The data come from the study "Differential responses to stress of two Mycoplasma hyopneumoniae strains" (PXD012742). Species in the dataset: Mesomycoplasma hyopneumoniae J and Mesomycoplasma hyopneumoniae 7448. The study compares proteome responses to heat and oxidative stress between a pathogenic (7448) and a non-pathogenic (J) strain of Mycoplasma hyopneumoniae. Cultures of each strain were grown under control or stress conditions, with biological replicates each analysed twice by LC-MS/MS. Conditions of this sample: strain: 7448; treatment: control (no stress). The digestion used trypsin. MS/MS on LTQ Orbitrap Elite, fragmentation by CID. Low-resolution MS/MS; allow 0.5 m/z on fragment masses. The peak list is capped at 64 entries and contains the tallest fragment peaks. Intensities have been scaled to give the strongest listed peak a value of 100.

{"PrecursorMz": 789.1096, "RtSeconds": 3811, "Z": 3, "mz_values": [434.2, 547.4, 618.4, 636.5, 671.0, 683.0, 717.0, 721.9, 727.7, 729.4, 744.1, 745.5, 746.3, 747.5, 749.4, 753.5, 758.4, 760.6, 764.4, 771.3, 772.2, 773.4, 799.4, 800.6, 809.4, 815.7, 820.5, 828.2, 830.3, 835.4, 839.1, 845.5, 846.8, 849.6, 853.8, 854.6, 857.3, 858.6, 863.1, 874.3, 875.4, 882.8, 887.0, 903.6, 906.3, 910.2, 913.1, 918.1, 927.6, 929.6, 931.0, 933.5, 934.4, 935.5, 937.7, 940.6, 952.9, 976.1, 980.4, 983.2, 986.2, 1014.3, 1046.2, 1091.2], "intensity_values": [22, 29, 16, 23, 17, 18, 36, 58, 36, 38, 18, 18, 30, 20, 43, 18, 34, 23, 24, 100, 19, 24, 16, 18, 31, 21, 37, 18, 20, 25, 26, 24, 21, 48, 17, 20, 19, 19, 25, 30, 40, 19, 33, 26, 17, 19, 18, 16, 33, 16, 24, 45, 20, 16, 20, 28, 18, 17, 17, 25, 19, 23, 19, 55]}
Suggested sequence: ALPLLQIALDNQSIQEAIESAK
Match probability: 0.99
Modifications: none
Elemental formula: C104H177N27O35
Calculated monoisotopic mass: 2364.2900 Da
Precursor error: +7.2 ppm
Explained intensity: 30%
From protein: 3-hexulose-6-phosphate synthase (sgaH, Q4A7T3)
Position in protein: 2-23
Organism: Mesomycoplasma hyopneumoniae
Observed mass: 2364.307 Da
Fragment assignments: 434.2 y4, 547.4 y5 +I, 875.4 y8 +QEA, 717.0 y13^2, 773.4 y14^2 +L, 809.4 y15^2 +A, 929.6 y17^2 +QI, 986.2 y18^2 +L, 1091.2 y20^2 +PL, 749.4 b7, 820.5 b8 +A, 933.5 b9 +L, 746.3 b14^2, 874.3 b16^2 +QE, 910.2 b17^2 +A, 618.4 y6 or b6-H2O, 934.4 b9 isotope